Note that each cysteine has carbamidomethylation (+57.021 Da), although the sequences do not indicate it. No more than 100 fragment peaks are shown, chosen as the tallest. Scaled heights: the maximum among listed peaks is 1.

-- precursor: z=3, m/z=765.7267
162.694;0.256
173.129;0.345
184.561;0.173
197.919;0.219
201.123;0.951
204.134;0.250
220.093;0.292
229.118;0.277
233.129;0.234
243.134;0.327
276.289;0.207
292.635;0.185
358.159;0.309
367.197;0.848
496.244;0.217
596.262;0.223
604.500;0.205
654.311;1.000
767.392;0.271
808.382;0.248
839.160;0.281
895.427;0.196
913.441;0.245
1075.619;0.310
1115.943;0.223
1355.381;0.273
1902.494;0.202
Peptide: SLGGGTGSGLGSLLLEELSAEYGK, highly likely, 90%
PTMs: none; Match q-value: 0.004; Protein: Tubulin alpha-1 chain (TUB1, P09733); Residues: 141-164; Neutral mass: 2294.158 Da; Residues whose order the peaks leave open: S1-L2, G3-E17, S19-A20, G23-K24
Peak labels: 173.129 is a_2, 201.123 is b_2, 204.134 is y_2, 243.134 is int LE, 367.197 is y_3, 496.244 is y_4, 654.311 is y_6, 767.392 is y_7, 913.441 is b_12-H2O

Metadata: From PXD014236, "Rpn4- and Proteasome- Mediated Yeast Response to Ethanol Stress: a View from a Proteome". The sample derives from Saccharomyces cerevisiae. Experimental condition: medium: YPD. The protease used was trypsin. Mass spectrometer: Q Exactive HF.